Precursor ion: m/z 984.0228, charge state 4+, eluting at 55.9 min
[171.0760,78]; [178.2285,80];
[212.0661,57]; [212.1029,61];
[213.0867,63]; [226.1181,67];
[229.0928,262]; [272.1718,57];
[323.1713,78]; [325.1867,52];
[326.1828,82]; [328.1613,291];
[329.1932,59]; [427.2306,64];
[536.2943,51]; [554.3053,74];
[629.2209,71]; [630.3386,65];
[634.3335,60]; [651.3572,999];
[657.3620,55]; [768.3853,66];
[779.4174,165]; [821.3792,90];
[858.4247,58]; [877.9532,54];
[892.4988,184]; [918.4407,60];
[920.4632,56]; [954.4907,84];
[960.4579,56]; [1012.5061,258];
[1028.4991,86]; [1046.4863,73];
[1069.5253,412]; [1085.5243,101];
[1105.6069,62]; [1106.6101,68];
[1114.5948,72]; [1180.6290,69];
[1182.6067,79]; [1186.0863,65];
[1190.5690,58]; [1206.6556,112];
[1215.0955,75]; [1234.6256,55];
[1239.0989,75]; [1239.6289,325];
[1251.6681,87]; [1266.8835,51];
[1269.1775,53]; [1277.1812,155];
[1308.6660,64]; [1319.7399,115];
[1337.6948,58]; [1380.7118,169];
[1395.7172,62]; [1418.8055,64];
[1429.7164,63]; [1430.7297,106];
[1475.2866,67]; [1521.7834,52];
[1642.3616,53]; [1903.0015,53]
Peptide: NNVVSVNKEPVAEPDIMATNGVVHVITNVLQPPANRP (0.99)
Chemical formula: C171H282N50O54S
Monoisotopic mass: 3932.0578 Da
Precursor error: +1.1 ppm
Bond coverage: 18 of 36
Neutral mass: 3932.062 Da
Peak identities:
- 212.07: b2-NH3
- 213.09: internal-PD
- 226.12: internal-QP
- 229.09: b2
- 272.17: y2
- 323.17: internal-QPP
- 326.18: y6^2+
- 328.16: b3
- 427.23: b4
- 536.29: internal-PPANR
- 554.31: y5
- 634.33: y6-NH3
- 651.36: y6
- 779.42: y7
- 892.50: y8
- 954.49: b18^2+
- 1105.61: y10
- 1106.61: y10 iso1
- 1114.59: y21^2+
- 1180.63: b11
- 1206.66: y11
- 1251.67: b12
- 1277.18: y24^2+
- 1319.74: y12
- 1380.71: b13
- 1418.81: y13
- 1475.29: y28^2+

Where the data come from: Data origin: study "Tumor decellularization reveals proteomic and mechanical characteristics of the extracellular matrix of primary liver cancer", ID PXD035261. Organism: Homo sapiens. Enzyme used for proteolysis: trypsin. These are HCD spectra acquired on Orbitrap Fusion Lumos.